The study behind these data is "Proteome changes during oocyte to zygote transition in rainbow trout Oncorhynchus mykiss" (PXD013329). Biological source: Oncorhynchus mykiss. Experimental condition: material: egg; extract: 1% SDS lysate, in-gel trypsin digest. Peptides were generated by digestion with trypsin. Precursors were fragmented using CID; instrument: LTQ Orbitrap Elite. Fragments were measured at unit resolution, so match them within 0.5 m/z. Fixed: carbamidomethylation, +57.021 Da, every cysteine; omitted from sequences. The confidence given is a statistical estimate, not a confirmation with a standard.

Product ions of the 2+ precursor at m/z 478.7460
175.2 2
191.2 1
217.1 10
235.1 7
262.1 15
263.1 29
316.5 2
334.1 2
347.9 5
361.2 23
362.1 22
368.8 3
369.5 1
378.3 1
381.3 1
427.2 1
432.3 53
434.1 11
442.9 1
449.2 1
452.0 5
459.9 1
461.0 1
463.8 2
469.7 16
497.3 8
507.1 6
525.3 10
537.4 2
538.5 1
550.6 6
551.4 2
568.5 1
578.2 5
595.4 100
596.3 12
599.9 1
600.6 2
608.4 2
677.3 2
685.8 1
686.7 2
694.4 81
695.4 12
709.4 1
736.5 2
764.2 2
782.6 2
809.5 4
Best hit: FDVYAVSR
Confidence in the match: confident, 99%
Modifications: none; Calculated mass: 955.4763 Da; Error: +1.2 ppm; Bond coverage: 6 of 7; Measured neutral mass: 955.477 Da
Peak assignments:
y4 2+ 217.1
a2 235.1
y2 262.1
b2 263.1
a3 334.1
y6 2+ 347.9
y3 361.2
y4 432.3
p-H2O 2+ 469.7
a4 497.3
b4-H2O 507.1
b4 525.3
y5 595.4
b5 596.3
y6 694.4
b6 695.4
y7 809.5